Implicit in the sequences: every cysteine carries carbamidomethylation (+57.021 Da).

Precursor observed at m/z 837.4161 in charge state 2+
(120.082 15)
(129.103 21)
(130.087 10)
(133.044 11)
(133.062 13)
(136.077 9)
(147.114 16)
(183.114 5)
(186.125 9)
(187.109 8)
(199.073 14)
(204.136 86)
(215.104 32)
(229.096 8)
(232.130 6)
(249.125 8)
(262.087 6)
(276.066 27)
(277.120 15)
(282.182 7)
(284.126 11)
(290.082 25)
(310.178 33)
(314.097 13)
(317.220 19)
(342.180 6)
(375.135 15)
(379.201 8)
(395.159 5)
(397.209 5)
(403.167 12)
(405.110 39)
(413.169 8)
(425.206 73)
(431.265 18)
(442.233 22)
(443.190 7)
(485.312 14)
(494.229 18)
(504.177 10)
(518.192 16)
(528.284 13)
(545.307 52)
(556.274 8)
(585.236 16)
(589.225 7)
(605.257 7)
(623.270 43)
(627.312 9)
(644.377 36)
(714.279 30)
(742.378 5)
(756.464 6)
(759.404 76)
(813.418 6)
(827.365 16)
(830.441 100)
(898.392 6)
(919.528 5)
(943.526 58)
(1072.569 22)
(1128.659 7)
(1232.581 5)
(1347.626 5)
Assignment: QVVDCQ[+0.9840]LADVNNIGK
Estimated confidence: confident, 99%
Modifications: deamidation on Q6
Formula: C69H116N20O26S
Taxon: Homo sapiens
Neutral mass: 1672.818 Da
Explained peaks: 129.103 y1-H2O+, 130.087 y1-NH3+, 133.044 imm. C(cam), 147.114 y1+, 186.125 y2-H2O+, 187.109 y2-NH3+, 204.136 y2+, 215.104 internal VD, 229.096 internal NN, 262.087 internal CQ[+0.9840]-CO, 276.066 internal DC, 290.082 internal CQ[+0.9840], 310.178 b3-NH3+, 317.220 y3+, 342.180 internal NNI, 375.135 internal VDC, 403.167 internal CQ[+0.9840]L, 405.110 internal DCQ[+0.9840], 425.206 b4-NH3+, 431.265 y4+, 442.233 b4+, 443.190 internal DVNN, 504.177 internal VDCQ[+0.9840], 518.192 internal DCQ[+0.9840]L, 528.284 y5-NH3+, 545.307 y5+, 585.236 b5-NH3+, 644.377 y6+, 714.279 b6-NH3+, 742.378 y7-NH3+, 759.404 y7+, 813.418 y8-NH3+, 827.365 b7-NH3+, 830.441 y8+, 943.526 y9+, 1072.569 y10+, 1347.626 y12+

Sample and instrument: Organism of origin: Homo sapiens. Sample details: method: Q Exactive, LC-MS/MS. Protease: trypsin. Fragmentation by HCD.